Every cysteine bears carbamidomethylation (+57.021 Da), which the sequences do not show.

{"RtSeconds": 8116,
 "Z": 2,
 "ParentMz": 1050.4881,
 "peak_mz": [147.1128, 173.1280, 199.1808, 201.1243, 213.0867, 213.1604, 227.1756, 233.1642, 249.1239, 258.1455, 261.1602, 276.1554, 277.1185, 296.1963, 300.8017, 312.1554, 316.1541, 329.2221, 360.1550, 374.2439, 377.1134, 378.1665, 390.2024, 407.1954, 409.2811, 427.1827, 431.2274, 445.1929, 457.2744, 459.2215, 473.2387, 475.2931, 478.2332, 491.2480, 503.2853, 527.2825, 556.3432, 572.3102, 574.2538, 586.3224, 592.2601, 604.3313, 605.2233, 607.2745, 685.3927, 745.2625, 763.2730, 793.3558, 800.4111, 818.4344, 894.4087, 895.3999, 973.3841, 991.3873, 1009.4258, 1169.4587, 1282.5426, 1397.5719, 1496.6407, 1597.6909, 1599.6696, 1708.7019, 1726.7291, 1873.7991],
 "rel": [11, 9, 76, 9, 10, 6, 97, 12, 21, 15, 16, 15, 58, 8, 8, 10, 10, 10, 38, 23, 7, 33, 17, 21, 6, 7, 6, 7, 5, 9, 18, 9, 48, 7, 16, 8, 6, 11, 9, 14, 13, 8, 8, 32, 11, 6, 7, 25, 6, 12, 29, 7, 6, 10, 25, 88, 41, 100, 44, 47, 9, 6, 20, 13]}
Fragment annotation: 147.1128 y1, 276.1554 y2, 407.1954 y3, 478.2332 y4, 607.2745 y5, 793.3558 y6, 894.4087 y7, 1009.4258 y8, 1169.4587 y9, 1282.5426 y10, 1397.5719 y11, 1496.6407 y12, 1597.6909 y13, 1726.7291 y14, 1873.7991 y15, 227.1756 b2, 374.2439 b3, 503.2853 b4, 604.3313 b5, 818.4344 b7, 258.1455 y2-H2O, 586.3224 b5-H2O, 685.3927 b6-H2O, 800.4111 b7-H2O, 199.1808 a2, 475.2931 a4, 173.1280 TV-CO internal, 201.1243 TV internal, 233.1642 LF-CO internal, 249.1239 FE-CO internal, 261.1602 LF internal, 277.1185 FE internal, 360.1550 FET-H2O internal, 377.1134 CDT internal, 378.1665 FET internal, 390.2024 LFE internal, 445.1929 ETVD internal, 491.2480 LFET internal
Likeliest peptide: LLFETVDICDTWEAMEK (very strong)
Mods: only the fixed ones
Calculated monoisotopic mass: 2098.9591 Da
Intensity explained: 83%
Bonds covered: 15 of 16
Observed mass: 2098.962 Da
Order not shown by the fragments: none

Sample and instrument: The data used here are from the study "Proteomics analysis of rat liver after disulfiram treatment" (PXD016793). Derived from Rattus norvegicus. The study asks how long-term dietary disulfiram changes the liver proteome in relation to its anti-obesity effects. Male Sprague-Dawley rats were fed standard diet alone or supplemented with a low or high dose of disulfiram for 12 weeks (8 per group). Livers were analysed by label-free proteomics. Liver homogenized in sodium deoxycholate buffer, reduced/alkylated (TCEP, chloroacetamide), trypsin digested, SDB-RPS StageTip cleanup; nanoLC C18 120 min gradient, Q Exactive HF-X DDA top20 HCD positive mode; MaxQuant LFQ. Recorded for this sample: strain: Sprague-Dawley; material: liver; treatment: none (standard diet alone); dose: 0 mg/kg body weight; medium: standard diet; time: 12 weeks. Proteins were cut into peptides with trypsin. For these spectra the fragmentation method was HCD.